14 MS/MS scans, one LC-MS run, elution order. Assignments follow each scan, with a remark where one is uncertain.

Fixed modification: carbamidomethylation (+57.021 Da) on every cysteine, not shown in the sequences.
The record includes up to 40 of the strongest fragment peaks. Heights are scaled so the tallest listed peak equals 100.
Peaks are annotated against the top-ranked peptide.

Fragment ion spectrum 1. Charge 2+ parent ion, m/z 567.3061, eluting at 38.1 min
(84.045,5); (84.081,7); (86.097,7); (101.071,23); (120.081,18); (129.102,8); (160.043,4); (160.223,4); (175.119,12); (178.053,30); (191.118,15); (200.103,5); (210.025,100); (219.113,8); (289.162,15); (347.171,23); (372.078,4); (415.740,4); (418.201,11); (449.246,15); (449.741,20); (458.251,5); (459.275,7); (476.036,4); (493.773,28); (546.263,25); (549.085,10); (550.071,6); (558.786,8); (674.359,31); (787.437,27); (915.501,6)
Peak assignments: 674.359: y5, 493.773: y8(2+), 787.437: y6, 546.263: y4, 347.171: b3, 101.071: immonium Q, 449.741: y7-17(2+), 120.081: immonium F, 289.162: y2, 191.118: a2, 449.246: y7-18(2+), 175.119: y1, 418.201: y3, 219.113: b2, 84.081: immonium K-17, 86.097: immonium L/I, 915.501: y7, 84.045: immonium E-18, 458.251: y7(2+), 200.103: internal AQ
Candidate: FAQLKQENR
How sure: 99%
Mods: none

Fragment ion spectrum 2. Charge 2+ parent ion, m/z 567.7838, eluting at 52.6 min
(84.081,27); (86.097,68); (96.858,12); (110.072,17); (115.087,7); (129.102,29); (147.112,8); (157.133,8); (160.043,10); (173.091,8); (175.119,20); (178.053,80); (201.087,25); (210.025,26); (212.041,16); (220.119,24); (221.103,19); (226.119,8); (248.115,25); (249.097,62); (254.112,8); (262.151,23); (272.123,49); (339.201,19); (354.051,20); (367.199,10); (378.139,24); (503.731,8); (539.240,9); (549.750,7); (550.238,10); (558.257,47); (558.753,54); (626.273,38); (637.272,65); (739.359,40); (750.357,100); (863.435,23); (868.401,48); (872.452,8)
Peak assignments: 750.357: y6, 86.097: immonium L/I, 637.272: y5, 272.123: b3, 201.087: b2, 863.435: y7, 175.119: y1, 550.238: y4, 367.199: b4-18, 173.091: a2, 254.112: b3-18
Candidate: EAAILSTCNR
How sure: 99%
Mods: only the fixed ones

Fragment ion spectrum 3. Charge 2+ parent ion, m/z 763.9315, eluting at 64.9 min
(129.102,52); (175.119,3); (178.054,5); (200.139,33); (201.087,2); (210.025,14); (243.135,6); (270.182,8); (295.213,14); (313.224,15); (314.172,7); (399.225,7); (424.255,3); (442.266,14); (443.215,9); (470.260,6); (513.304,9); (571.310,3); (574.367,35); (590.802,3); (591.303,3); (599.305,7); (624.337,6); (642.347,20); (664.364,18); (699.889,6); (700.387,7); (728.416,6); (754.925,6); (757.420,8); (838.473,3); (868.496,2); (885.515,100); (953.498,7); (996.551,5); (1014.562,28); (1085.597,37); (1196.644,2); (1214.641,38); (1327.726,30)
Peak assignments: 885.515: y8, 129.102: y1-18, 1214.641: y11, 1085.597: y10, 574.367: y5, 200.139: b2, 1327.726: y12, 1014.562: y9, 642.347: b6, 664.364: y12(2+), 313.224: b3, 442.266: b4, 295.213: b3-18, 513.304: b5, 443.215: internal LEAE, 953.498: b9, 314.172: internal LEA, 599.305: y11-17(2+), 728.416: y13(2+), 243.135: internal LE, 624.337: b6-18, 754.925: precursor-18(2+), 996.551: y9-18, 424.255: b4-18, 838.473: b8, 201.087: internal EA, 868.496: y8-17
Candidate: AKLEAEPVDTGLRK
How sure: 99%
Mods: none

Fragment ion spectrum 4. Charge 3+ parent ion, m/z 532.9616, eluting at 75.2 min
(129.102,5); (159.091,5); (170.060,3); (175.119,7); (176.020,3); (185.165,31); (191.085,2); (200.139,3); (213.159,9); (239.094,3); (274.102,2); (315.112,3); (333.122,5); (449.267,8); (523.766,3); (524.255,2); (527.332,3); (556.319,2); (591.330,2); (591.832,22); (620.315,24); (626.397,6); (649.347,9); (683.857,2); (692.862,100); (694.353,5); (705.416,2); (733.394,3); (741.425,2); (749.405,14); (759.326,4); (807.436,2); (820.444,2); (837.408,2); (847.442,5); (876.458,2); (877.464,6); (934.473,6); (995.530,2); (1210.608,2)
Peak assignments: 692.862: y13(2+), 185.165: a2, 591.832: y11(2+), 749.405: y14(2+), 213.159: b2, 649.347: y12(2+), 449.267: y8(2+), 175.119: y1, 626.397: y6, 527.332: y5, 556.319: y10(2+), 683.857: y13-18(2+), 741.425: y7, 274.102: internal SDA, 995.530: y9-17
Candidate: VISDAVDRDVGPVVR
How sure: 99%
Mods: none

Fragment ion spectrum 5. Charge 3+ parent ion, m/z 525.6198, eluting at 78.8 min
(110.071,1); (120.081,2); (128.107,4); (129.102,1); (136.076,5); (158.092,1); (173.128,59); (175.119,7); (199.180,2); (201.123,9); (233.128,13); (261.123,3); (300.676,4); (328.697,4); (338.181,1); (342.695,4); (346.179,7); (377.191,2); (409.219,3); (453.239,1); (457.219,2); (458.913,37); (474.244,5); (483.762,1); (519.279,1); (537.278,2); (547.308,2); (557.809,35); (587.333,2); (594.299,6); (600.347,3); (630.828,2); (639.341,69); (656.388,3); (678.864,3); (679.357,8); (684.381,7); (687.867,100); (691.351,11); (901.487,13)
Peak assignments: 687.867: y12(2+), 639.341: y11(2+), 173.128: a2, 458.913: y12(3+), 557.809: y10(2+), 901.487: y8, 233.128: internal PY-28, 691.351: y6, 201.123: b2, 679.357: y12-17(2+), 684.381: internal PYGRPL, 346.179: y6(2+), 175.119: y1, 594.299: y5, 136.076: immonium Y, 474.244: internal PYGR, 409.219: y3, 261.123: internal PY, 630.828: y11-17(2+), 377.191: internal YGR, 537.278: y4, 338.181: y2, 158.092: y1-17
Candidate: SIPYGRPLPGQAYR
How sure: 99%
Mods: none

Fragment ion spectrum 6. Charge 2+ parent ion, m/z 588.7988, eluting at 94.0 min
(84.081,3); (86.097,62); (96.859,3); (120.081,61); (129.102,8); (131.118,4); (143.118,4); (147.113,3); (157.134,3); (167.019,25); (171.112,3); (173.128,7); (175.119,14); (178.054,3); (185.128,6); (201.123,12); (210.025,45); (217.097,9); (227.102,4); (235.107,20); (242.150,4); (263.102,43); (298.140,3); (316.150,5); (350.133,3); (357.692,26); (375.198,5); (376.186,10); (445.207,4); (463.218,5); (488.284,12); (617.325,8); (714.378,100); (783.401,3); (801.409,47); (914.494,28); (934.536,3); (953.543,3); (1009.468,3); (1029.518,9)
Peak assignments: 714.378: y6, 86.097: immonium L/I, 120.081: immonium F, 801.409: y7, 263.102: b2, 914.494: y8, 357.692: y6(2+), 235.107: a2, 175.119: y1, 201.123: internal LS, 488.284: y4, 376.186: b3, 1029.518: y9, 617.325: y5, 173.128: internal LS-28, 185.128: internal LA, 316.150: internal DLS, 463.218: b4, 375.198: y3, 227.102: internal PE, 445.207: b4-18, 157.134: internal LA-28, 783.401: y7-18, 298.140: internal DLS-18
Candidate: FDLSPELAER
How sure: 99%
Mods: none

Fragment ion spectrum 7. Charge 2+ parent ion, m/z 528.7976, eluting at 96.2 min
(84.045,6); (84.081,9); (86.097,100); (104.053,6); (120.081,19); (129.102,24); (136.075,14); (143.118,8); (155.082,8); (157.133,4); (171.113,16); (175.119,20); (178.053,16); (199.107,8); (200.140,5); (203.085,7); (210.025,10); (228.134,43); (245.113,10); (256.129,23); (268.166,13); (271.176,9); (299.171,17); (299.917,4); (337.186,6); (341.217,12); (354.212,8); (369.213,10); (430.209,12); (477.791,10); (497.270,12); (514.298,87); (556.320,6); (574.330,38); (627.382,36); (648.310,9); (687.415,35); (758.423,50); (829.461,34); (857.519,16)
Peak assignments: 86.097: immonium L/I, 514.298: y4, 758.423: y6, 228.134: b3, 627.382: y5, 829.461: y7, 175.119: y1, 299.171: b4, 171.113: internal GL, 430.209: b5, 497.270: y4-17, 271.176: a4, 143.118: internal GL-28, 203.085: internal AM, 84.045: immonium E-18, 104.053: immonium M, 200.140: a3
Candidate: GGLAMIPLER
How sure: 99%
Mods: none
Further peaks fit a co-eluting peptide: TPGIIGAITGR, 2+, precursor 528.31. Ions: 199.107: b2, 256.129: b3, 369.213: b4, 574.330: y6, 687.415: y7, 857.519: y9

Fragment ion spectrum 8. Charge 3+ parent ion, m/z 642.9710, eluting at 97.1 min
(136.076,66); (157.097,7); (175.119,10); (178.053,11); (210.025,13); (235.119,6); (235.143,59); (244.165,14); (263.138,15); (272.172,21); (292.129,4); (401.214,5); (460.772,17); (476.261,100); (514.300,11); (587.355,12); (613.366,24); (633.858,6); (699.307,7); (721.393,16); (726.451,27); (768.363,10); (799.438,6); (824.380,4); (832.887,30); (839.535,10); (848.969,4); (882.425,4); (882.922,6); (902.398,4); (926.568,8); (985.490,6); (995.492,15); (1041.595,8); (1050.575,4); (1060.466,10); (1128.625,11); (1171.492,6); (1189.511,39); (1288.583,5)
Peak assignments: 476.261: y4, 136.076: immonium Y, 235.143: a2, 832.887: y14(2+), 263.138: b2, 768.363: y13(2+), 175.119: y1, 882.922: y15(2+) M+1, 882.425: y15(2+), 824.380: y14-17(2+)
Candidate: YVESATWVERDDPGFR
How sure: 90%
Mods: none

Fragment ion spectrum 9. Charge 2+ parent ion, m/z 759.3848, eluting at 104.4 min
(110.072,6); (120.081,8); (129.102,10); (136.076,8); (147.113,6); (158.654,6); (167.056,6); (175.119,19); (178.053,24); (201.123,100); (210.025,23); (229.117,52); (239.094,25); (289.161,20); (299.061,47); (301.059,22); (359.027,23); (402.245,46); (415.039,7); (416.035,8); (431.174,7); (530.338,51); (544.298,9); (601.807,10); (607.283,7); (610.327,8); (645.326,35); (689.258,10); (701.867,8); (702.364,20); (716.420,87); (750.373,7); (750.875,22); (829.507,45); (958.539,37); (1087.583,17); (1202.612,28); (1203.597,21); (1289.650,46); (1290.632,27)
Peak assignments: 201.123: a2, 716.420: y5, 229.117: b2, 530.338: y4, 402.245: y3, 1289.650: y10, 829.507: y6, 958.539: y7, 645.326: y10(2+), 1202.612: y9, 750.875: precursor-17(2+), 289.161: y2, 175.119: y1, 1087.583: y8, 601.807: y9(2+), 689.258: b6, 544.298: y8(2+), 701.867: y11(2+), 431.174: b4, 750.373: precursor-18(2+)
Candidate: DLSDEEIWKLNR
How sure: 99%
Mods: none

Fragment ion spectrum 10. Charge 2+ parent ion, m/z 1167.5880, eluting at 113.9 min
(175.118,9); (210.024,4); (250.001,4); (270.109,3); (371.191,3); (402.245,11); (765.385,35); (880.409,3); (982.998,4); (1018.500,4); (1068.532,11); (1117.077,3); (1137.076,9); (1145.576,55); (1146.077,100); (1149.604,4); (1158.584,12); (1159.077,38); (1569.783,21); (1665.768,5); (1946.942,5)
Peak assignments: 1159.077: precursor-17(2+), 765.385: y6, 1569.783: b15, 1158.584: precursor-18(2+), 402.245: y3, 1068.532: y19(2+), 175.118: y1, 1946.942: y17-17, 1665.768: y14-17, 1149.604: y9, 880.409: y7, 371.191: b4
Candidate: TPTAPALAFGEERLDYAELNR
How sure: 90%
Mods: none

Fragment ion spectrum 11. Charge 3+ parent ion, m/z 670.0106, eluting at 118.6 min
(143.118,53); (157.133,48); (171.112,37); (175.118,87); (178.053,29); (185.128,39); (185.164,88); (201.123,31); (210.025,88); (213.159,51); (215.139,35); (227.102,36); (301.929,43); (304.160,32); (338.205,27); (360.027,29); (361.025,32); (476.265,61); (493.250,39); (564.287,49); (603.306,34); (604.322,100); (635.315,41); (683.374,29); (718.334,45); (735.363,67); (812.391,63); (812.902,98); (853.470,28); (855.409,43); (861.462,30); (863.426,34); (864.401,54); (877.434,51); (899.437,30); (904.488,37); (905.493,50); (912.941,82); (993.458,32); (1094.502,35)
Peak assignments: 812.391: y13(2+), 143.118: a2, 171.112: b2, 861.462: y7
Candidate: GIITPEMEYIAIRENMK
How sure: 60%
Other contenders: something unlisted [40%]

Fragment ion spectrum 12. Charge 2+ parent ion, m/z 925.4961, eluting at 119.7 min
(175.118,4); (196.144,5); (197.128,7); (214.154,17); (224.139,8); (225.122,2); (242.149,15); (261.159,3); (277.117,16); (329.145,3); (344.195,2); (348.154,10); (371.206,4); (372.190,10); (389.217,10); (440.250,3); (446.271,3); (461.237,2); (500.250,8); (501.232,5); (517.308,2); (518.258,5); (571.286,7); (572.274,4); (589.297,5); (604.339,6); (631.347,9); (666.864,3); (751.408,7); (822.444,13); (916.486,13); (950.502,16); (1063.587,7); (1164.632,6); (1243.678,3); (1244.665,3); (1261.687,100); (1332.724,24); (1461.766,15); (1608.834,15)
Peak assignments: 1261.687: y12, 1332.724: y13, 214.154: a2, 950.502: y9, 277.117: internal FE, 1608.834: y15, 242.149: b2, 1461.766: y14, 822.444: y8, 916.486: precursor-18(2+), 348.154: internal FEA, 389.217: b3, 372.190: b3-17, 631.347: y12(2+), 500.250: b4-18, 224.139: b2-18, 751.408: y7, 571.286: b5-18, 1063.587: y10, 604.339: y6, 1164.632: y11, 501.232: b4-17, 518.258: b4, 589.297: b5, 175.118: y1, 572.274: b5-17, 371.206: b3-18, 440.250: internal PTLQ, 1243.678: y12-18, 666.864: y13(2+), 1244.665: y12-17, 446.271: y4, 261.159: internal LF, 517.308: y5, 461.237: internal LFEA, 225.122: b2-17
Candidate: QLFEAPTLQAFSATVAR
How sure: 99%
Mods: none

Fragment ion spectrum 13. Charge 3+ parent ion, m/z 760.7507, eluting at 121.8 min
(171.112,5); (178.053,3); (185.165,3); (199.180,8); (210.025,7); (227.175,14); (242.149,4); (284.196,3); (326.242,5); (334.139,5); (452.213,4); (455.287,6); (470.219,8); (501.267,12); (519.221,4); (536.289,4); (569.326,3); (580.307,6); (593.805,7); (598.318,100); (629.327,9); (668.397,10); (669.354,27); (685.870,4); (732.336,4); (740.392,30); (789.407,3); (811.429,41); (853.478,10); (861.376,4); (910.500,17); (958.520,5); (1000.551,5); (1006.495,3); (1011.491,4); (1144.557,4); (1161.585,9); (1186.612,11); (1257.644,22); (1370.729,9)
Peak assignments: 598.318: y6, 811.429: y9, 740.392: y8, 669.354: y7, 1257.644: b13, 910.500: y10, 227.175: b2, 501.267: y5, 1186.612: b12, 853.478: b9, 668.397: b7, 1370.729: b14, 199.180: a2, 580.307: y6-18, 455.287: b4, 1000.551: b10, 326.242: b3, 171.112: internal VA, 334.139: internal FAD, 452.213: internal PPGAE, 242.149: internal VAA, 284.196: internal ALV, 569.326: b6
Candidate: LLVEGGVGQFADALVAAAPPGAEK
How sure: 90%
Mods: none

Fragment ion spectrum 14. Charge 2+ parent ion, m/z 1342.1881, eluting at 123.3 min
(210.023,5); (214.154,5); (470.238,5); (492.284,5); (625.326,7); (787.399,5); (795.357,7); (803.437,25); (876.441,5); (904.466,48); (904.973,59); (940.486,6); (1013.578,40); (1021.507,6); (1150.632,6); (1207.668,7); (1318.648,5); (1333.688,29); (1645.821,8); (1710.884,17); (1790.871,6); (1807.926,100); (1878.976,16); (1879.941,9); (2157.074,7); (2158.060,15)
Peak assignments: 1807.926: y16, 904.973: y16(2+) M+1, 904.466: y16(2+), 1013.578: y9, 1333.688: precursor-17(2+), 803.437: y7, 1710.884: y15, 1878.976: y17, 2158.060: y19 M+1, 625.326: b6-17, 1207.668: y11, 2157.074: y19, 1021.507: y18(2+), 1150.632: y10, 1790.871: y16-17, 787.399: b7-18, 876.441: b8, 470.238: internal PPFQ, 214.154: a2
Candidate: QIATLDYAPPFQMGHPLPFELAAR
How sure: 90%
Mods: none

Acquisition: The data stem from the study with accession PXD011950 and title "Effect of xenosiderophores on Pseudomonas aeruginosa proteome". Taxonomy: Pseudomonas aeruginosa PAO1. Experimental condition: strain: PAO1; material: cell lysate; medium: iron-starvation medium. Protease for the digest: trypsin. Tandem mass spectra were obtained on Q Exactive.